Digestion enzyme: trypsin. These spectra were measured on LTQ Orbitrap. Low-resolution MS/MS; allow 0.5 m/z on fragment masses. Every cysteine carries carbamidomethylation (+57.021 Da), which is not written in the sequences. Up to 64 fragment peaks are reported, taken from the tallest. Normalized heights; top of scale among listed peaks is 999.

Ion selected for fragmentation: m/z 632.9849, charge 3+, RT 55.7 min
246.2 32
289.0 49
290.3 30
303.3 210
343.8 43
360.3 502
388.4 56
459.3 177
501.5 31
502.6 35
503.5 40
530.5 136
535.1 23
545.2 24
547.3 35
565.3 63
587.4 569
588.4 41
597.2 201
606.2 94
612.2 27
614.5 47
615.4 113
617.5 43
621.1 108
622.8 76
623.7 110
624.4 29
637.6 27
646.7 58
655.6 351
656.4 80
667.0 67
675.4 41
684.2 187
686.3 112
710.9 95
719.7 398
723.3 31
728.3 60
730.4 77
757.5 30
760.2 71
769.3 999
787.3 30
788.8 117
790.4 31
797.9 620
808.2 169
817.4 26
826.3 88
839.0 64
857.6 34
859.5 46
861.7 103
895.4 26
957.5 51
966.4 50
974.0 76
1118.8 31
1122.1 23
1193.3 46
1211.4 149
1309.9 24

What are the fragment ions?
{"246.2": "y2 +AR", "303.3": "y3 +G", "360.3": "y4 +G", "459.3": "y5 +V", "530.5": "y6 +A", "587.4": "y7 +G", "686.3": "y8 +V", "343.8": "y8^2", "757.5": "y9 +A", "667.0": "y16^2", "839.0": "y20^2", "565.3": "b6", "808.2": "b9 +GSV", "895.4": "b10 +S", "966.4": "b11 +A", "1211.4": "b14 +SSA", "606.2": "b14^2", "655.6": "b15^2 +V", "684.2": "b16^2 +G", "719.7": "b17^2 +A", "769.3": "b18^2 +V", "797.9": "b19^2 +G", "547.3": "b6-H2O", "790.4": "b9-H2O", "597.2": "b14-H2O^2", "710.9": "b17-H2O^2", "788.8": "b19-H2O^2", "826.3": "b20^2 or y10-H2O", "588.4": "y7 13C"}

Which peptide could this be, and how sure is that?
GYGSSLGSVSASSAVGAVGGAR
Confidence in the match: 99%

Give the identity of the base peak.
At m/z 769.3 the ion is b18^2, which denotes the first 18 residues (GYGSSLGSVSASSAVGAV), charge 2+.

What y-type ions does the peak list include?
y2, y3, y4, y5, y6, y7, y8, y9, y16 and y20.

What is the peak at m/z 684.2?
The identity of the m/z 684.2 peak is b16^2: the first 16 residues (GYGSSLGSVSASSAVG), charge 2+.